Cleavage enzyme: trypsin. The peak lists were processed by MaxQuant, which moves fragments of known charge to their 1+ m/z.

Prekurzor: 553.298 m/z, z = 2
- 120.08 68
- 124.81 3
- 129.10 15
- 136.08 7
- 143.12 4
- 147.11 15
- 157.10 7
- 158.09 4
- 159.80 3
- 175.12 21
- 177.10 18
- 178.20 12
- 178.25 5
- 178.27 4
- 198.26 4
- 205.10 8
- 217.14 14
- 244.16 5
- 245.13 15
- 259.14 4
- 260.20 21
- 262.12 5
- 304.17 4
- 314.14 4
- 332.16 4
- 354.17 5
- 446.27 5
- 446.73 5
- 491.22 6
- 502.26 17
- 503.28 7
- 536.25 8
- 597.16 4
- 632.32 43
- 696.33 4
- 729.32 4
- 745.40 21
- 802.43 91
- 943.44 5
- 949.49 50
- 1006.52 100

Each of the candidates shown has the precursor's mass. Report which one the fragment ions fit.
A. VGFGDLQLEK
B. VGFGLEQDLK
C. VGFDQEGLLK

Candidate B.

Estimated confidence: confident, 99%
Labelled peaks: 120.08: immonium F, 129.10: a2, 147.11: y1, 157.10: b2, 177.10: int. GF-CO, 205.10: int. GF, 260.20: y2, 262.12: int. GFG, 304.17: b3, 503.28: y4, 632.32: y5, 745.40: y6, 802.43: y7, 949.49: y8, 1006.52: y9